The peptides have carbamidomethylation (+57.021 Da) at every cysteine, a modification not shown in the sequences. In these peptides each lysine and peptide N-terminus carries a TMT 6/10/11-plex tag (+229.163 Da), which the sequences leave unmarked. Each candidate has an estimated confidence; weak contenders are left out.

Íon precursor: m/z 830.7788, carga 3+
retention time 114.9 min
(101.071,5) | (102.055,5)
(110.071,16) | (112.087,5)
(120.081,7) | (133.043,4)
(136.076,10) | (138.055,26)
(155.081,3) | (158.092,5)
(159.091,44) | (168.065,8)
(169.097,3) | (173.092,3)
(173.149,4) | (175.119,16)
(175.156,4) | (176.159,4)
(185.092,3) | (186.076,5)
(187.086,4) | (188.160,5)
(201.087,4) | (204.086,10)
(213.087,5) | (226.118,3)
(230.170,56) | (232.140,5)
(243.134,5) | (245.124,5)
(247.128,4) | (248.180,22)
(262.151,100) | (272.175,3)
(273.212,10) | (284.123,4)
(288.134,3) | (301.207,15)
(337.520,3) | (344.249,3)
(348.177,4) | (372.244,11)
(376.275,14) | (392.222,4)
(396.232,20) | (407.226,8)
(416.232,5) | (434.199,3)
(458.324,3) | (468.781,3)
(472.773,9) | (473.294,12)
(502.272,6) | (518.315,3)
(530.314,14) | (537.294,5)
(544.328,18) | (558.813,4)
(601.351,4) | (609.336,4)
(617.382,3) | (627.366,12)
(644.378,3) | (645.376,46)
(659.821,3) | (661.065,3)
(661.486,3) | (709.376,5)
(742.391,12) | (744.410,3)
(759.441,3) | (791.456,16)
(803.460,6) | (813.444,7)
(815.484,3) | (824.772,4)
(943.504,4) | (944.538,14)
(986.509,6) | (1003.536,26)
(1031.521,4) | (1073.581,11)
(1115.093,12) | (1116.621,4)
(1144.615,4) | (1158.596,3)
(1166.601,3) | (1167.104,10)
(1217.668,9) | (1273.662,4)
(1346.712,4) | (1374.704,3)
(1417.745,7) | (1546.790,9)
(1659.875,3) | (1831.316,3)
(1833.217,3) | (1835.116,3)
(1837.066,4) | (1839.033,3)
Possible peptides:
* AATATWIEAETLPDKGDSR (prob. 99%)
PTMs: only the fixed ones
Cleavages seen: 16 of 18
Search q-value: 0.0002
Protein match: Latent-transforming growth factor beta-binding protein 2 (Ltbp2, O08999)
Organism: Mus musculus
Measured neutral mass: 2489.315 Da
Stretches of unproven order: P13-D14, G16-D17
Peak labels:
imm. E: 102.055
imm. R-NH3: 112.087
internal-AT-H2O: 155.081
y1-NH3: 158.092
imm. W: 159.091
internal-AT: 173.092
y1: 175.119
internal-PD-CO: 185.092
internal-EA: 201.087
internal-PD: 213.087
cleaved tag: 230.170
internal-IE: 243.134
y2-NH3: 245.124
y2: 262.151
a1: 273.212
internal-TW: 288.134
b1: 301.207
a2: 344.249
b2: 372.244
y5(2+): 396.232
y4: 434.199
b3: 473.294
y7(2+): 502.272
internal-DKG: 530.314
b4: 544.328
y8(2+): 558.813
y9(2+): 609.336
a5: 617.382
b5-H2O: 627.366
b5: 645.376
y11(2+): 709.376
internal-PDKGD: 742.391
y5: 791.456
b6-H2O: 813.444
parent-H2O(3+): 824.772
b7: 944.538
y7-NH3: 986.509
y7: 1003.536
b8: 1073.581
b17(2+): 1115.093
y8: 1116.621
b9: 1144.615
y9: 1217.668
b10: 1273.662
y10: 1346.712
b11: 1374.704
y11: 1417.745
y12: 1546.790
y13: 1659.875

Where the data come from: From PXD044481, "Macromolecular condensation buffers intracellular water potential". Material from Mus musculus was analysed. Experimental condition: material: primary lung fibroblasts; tmt channels: control, hypoosmotic, hyperosmotic, low temperature, high temperature (duplicates) mixed in one run. The peptides result from digestion with trypsin. Which instrument and fragmentation? Q Exactive and HCD.